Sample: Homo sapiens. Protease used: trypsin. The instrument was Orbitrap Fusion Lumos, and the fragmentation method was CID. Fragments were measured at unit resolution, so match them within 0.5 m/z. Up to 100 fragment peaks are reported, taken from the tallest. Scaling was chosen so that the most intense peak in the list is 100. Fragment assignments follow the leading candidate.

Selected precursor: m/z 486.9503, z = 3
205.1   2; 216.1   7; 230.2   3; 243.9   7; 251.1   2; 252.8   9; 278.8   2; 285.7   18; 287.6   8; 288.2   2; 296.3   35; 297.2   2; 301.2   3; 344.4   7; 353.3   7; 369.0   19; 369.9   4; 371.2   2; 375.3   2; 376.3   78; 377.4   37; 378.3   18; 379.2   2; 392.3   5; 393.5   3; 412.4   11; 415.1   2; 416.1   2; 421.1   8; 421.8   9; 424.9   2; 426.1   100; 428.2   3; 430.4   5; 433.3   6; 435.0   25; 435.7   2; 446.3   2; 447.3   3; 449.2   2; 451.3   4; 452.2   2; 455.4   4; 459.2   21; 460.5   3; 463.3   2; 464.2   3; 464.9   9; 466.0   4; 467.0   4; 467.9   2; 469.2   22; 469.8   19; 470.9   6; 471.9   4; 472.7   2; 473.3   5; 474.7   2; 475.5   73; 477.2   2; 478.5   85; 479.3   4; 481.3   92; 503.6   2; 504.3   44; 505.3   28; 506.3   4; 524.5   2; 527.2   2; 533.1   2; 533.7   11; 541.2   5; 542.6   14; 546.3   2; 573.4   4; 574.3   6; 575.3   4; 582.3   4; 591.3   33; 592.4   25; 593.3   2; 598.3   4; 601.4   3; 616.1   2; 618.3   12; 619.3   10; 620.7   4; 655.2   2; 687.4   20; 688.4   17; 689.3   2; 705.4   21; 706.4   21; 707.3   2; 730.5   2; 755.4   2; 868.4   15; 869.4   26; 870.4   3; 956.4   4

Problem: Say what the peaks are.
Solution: 252.8 is y2^2+ | 296.3 is y3^2+ | 376.3 is y1 | 412.4 is y5-H2O^2+ | 421.1 is y5^2+ | 426.1 is b6-H2O^2+ | 435.0 is b6^2+ | 478.5 is b7^2+ | 481.3 is parent-H2O^3+ | 504.3 is y2 | 542.6 is b8^2+ or y7-H2O^2+ | 573.4 is y3-H2O | 574.3 is y3-NH3 | 591.3 is y3 | 618.3 is b4 | 687.4 is b5-H2O | 705.4 is b5 | 868.4 is b6

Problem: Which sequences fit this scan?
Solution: [TMT6plex]-GAFLSYSQK[TMT6plex] (confidence 0.99)

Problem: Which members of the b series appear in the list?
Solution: b4, b5, b6 and b7.

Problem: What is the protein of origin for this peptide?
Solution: DNA-directed RNA polymerase I subunit RPA1 (POLR1A, O95602), residues 1087 to 1095.

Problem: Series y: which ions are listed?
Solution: y1, y2, y3 and y5.